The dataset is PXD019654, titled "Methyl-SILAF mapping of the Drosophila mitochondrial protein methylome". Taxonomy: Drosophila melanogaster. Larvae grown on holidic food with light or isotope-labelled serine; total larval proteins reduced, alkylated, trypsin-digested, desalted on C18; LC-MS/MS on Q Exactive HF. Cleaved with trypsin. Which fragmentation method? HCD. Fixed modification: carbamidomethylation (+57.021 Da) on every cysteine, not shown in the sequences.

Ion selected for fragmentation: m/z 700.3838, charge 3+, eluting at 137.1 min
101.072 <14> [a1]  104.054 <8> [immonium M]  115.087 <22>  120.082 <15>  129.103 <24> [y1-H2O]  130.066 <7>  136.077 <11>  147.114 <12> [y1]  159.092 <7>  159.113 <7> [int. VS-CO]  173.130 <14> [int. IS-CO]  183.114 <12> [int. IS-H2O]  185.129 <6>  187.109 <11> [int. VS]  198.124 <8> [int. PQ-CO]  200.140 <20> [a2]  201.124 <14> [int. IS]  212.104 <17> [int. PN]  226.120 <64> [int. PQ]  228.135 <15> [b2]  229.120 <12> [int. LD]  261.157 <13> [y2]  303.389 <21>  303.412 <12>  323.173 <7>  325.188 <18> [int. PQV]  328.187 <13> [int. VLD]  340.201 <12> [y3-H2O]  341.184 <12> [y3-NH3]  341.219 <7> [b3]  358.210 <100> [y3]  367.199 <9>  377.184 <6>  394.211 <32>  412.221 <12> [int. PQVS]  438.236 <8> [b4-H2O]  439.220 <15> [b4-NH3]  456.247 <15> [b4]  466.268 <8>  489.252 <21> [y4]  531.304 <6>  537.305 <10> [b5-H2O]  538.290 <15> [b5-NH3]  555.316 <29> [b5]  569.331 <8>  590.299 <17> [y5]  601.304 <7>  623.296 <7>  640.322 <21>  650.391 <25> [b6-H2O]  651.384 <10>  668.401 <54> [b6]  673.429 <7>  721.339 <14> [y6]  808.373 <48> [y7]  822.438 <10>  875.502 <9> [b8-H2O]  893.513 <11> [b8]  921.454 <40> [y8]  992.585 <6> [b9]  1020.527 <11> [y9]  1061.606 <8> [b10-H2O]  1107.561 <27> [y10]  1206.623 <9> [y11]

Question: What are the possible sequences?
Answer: QVLDVLPQVSVISMTMPNK, probability 99%

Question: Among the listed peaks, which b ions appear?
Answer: b2, b3, b4, b5, b6, b8 and b9.

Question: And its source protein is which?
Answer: Uricase (Uro, P16163), residues 289 to 307 (other genes whose proteins hold it: 1).

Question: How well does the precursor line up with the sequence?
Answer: The expected m/z is 700.3795, making the error +6.2 ppm.

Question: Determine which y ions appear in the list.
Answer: y1, y2, y3, y4, y5, y6, y7, y8, y9, y10 and y11.